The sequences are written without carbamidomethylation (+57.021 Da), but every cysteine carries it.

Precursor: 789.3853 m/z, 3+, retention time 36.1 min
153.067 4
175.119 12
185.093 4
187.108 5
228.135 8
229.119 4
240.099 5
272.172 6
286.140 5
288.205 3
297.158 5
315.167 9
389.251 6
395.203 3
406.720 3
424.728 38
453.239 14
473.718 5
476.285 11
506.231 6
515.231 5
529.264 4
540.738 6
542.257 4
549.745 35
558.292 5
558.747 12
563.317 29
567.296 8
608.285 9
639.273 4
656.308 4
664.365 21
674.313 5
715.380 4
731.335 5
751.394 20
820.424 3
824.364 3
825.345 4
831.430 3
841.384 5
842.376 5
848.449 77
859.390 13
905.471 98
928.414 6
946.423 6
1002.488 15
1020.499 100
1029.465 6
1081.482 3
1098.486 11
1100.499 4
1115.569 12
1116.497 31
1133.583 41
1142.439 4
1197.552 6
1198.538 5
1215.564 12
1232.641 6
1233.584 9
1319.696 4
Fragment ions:
y(10)	1020.499
y(9)	905.471
y(8)	848.449
y(11)	1133.583
y(8)++	424.728
b(14)-H2O	1116.497
y(5)	563.317
y(6)	664.365
y(7)	751.394
y(10)-H2O	1002.488
y(9)++	453.239
b(11)	859.390
b(15)-H2O	1215.564
y(11)-H2O	1115.569
y(1)	175.119
y(4)	476.285
b(15)	1233.584
b(4)	315.167
b(3)	228.135
y(11)++	567.296
y(3)	389.251
b(12)	946.423
b(12)-H2O	928.414
b(13)-H2O	1029.465
y(12)	1232.641
y(11)-H2O++	558.292
b(8)	674.313
b(11)-H2O	841.384
int(LDG)	286.140
b(9)	731.335
int(VS)	187.108
b(4)-H2O	297.158
b(7)-H2O	542.257
int(LD)	229.119
int(PS)	185.093
b(8)-H2O	656.308
y(8)-NH3	831.430
y(2)	288.205
Hits: {"AGVSSGTNGGASTSVLDGPSTSSTIR": "high, 99%"}
Modified residues: none; Theoretical neutral mass: 2365.1357 Da; Precursor error: -0.7 ppm; Matched intensity: 80%; Protein match: Melanoma-associated antigen D4 (MAGED4, Q96JG8); Position in protein: 698-723; Protein's organism: Homo sapiens; Precursor neutral mass: 2365.134 Da

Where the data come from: The origin of the sample is Homo sapiens. The proteins underwent trypsin digestion. For these spectra the fragmentation method was HCD.